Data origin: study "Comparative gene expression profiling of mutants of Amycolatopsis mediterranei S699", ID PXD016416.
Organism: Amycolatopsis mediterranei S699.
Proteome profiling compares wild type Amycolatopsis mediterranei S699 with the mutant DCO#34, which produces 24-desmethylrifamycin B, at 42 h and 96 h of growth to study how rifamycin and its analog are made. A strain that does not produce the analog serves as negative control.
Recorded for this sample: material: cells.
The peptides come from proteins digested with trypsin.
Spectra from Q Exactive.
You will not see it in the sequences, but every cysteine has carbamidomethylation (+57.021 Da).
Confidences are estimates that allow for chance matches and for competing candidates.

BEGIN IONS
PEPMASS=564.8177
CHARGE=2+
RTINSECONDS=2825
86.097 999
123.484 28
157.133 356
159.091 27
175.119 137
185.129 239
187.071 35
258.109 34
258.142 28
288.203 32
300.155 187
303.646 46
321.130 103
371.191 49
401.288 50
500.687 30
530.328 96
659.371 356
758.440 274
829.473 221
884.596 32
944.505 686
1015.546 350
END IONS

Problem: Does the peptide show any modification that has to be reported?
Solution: No modification to report.

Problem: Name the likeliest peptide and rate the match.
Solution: IADAVEELLR
Reliability: 99%

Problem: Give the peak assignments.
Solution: y1 = 175.119 | y2 = 288.203 | y3 = 401.288 | y4 = 530.328 | y5 = 659.371 | y6 = 758.440 | y7 = 829.473 | y8 = 944.505 | y9 = 1015.546 | b2 = 185.129 | b3 = 300.155 | b4 = 371.191 | a2 = 157.133 | internal AD = 187.071 | internal ADA = 258.109 | immonium L/I = 86.097

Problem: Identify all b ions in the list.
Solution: b2, b3 and b4.

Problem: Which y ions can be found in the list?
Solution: y1, y2, y3, y4, y5, y6, y7, y8 and y9.

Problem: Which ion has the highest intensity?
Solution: The ion at m/z 86.097 is immonium L/I, corresponding to the immonium ion of leucine or isoleucine.

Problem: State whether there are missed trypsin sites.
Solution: Zero.